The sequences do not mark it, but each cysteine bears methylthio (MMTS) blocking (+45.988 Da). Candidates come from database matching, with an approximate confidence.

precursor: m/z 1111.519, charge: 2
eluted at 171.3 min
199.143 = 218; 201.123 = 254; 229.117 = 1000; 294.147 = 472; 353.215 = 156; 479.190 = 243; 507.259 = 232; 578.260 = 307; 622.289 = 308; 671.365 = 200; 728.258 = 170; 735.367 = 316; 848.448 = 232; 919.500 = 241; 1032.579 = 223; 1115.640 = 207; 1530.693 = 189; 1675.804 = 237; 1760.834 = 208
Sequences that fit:
* VEFSPCGNYFLAILDNVM(+15.99)K | 90%
PTMs: oxidation on M18
Formula: C100H152N22O29S3
Theoretical neutral mass: 2221.0258 Da
Matched intensity: 64%
Backbone bonds with an ion: 8 of 18
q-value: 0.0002
Measured neutral mass: 2221.023 Da
Explained peaks: a2 = 201.123, b2 = 229.117, y2 = 294.147, y4 = 507.259, y5 = 622.289, y6 = 735.367, y7 = 848.448, y8 = 919.500, y9 = 1032.579, y10-CH4SO = 1115.640

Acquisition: Organism: Saccharomyces cerevisiae. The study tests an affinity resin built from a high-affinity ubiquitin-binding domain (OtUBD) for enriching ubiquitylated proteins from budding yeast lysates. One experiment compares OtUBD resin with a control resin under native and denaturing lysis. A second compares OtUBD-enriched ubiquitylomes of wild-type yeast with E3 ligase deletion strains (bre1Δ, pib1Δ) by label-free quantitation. Sample conditions: material: whole cell lysate, affinity pulldown eluate; medium: YPD; time: mid-exponential phase. The digesting enzyme was trypsin. The mass spectrometer used for acquisition was Q Exactive.